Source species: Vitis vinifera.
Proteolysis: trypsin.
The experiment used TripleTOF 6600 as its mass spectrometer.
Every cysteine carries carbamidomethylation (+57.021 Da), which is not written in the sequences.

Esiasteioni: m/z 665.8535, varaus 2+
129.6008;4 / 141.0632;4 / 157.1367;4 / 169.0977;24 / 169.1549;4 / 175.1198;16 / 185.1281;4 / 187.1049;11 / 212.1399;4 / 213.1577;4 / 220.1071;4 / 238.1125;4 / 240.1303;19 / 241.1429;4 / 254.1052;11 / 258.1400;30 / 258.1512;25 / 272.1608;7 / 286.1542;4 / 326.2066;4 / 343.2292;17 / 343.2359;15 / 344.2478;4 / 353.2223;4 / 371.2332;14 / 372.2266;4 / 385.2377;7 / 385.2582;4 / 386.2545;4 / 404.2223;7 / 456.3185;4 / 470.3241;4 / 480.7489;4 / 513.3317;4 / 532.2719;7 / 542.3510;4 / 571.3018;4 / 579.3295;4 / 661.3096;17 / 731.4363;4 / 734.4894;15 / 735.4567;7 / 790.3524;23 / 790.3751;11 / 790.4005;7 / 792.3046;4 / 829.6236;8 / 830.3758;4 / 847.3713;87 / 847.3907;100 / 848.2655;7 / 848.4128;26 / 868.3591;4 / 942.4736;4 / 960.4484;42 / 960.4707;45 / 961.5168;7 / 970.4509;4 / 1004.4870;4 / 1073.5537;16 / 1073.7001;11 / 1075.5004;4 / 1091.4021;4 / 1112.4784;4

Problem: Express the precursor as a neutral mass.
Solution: 1329.692 Da [(m/z − 1.00728) × 2].

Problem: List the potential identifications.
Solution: VSALIGEEQTQR, confident

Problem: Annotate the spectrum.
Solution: int(AL-CO) (157.1367), b2-H2O (169.0977), y1 (175.1198), int(AL) (185.1281), b2 (187.1049), b3-H2O (240.1303), b3 (258.1400), int(SAL) (272.1608), y2-NH3 (286.1542), a4 (343.2359), b4-H2O (353.2223), b4 (371.2332), int(SALI) (385.2377), y3 (404.2223), y8^2 (480.7489), y4 (532.2719), y5 (661.3096), y6 (790.3751), y7-NH3 (830.3758), y7 (847.3907), y8-H2O (942.4736), y8 (960.4707), y9 (1073.5537)

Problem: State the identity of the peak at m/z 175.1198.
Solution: mz=175.1198; ion=y1; description=the last residue (R), charge 1+

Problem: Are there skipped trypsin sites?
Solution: Count: 0.

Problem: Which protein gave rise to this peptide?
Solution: GDSL esterase/lipase (VitviT2T_009939, A0ABY9C8S9), residues 146 to 157; the same sequence is also encoded elsewhere (other genes: 2).

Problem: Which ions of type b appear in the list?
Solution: b2, b3 and b4.